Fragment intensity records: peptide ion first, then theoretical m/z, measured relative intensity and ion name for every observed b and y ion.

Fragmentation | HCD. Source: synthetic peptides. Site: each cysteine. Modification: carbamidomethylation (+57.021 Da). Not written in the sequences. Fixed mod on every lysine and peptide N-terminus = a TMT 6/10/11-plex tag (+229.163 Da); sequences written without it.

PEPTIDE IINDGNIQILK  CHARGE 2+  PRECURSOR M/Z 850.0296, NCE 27
"343.2543","599" [b1]
"376.2757","599" [y1]
"456.3383","390" [b2]
"489.3598","400" [y2]
"570.3813","160" [b3]
"602.4438","170" [y3]
"678.9061","40" [y10++]
"685.4082","999" [b4]
"730.5024","240" [y4]
"742.4297","60" [b5]
"843.5865","130" [y5]
"856.4726","160" [b6]
"957.6295","50" [y6]
"969.5566","180" [b7]
"1014.6509","669" [y7]
"1097.6152","150" [b8]
"1129.6779","90" [y8]
"1210.6993","170" [b9]
"1243.7208","240" [y9]
"1323.7833","170" [b10]
"1356.8048","270" [y10]

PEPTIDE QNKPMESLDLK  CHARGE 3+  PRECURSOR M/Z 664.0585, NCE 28
"376.2757","285" [y1]
"415.2684","714" [b3++]
"489.3598","856" [y2]
"529.3151","285" [b5++]
"593.8364","571" [b6++]
"604.3867","285" [y3]
"637.3524","428" [b7++]
"693.8944","285" [b8++]
"751.4079","999" [b9++]
"804.5028","285" [y5]
"816.9734","285" [y10++]
"1161.6387","143" [y8]

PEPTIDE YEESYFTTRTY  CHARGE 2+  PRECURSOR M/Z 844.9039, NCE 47
"182.0812","280" [y1]
"393.2336","719" [b1]
"439.2299","120" [y3]
"522.2761","829" [b2]
"540.2776","100" [y4]
"641.3253","40" [y5]
"651.3187","899" [b3]
"738.3508","999" [b4]
"788.3937","40" [y6]
"901.4141","250" [b5]
"951.4570","20" [y7]
"1038.4891","40" [y8]
"1048.4825","40" [b6]
"1167.5317","20" [y9]

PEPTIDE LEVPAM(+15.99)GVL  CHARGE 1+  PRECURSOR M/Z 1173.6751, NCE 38
"343.2543","190" [b1]
"472.2969","999" [b2]
"571.3653","340" [b3]
"603.3171","20" [y6]
"668.4180","40" [b4]
"739.4551","70" [b5]

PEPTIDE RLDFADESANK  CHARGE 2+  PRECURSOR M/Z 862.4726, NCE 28
"376.2757","200" [y1]
"386.2713","160" [b1]
"490.3187","100" [y2]
"499.3554","60" [b2]
"561.3558","90" [y3]
"614.3823","859" [b3]
"648.3878","250" [y4]
"761.4507","60" [b4]
"777.4304","999" [y5]
"832.4879","170" [b5]
"892.4573","80" [y6]
"947.5148","989" [b6]
"963.4944","50" [y7]
"1076.5574","150" [b7]
"1110.5629","509" [y8]
"1338.6738","80" [y10]
"1348.6694","120" [b10]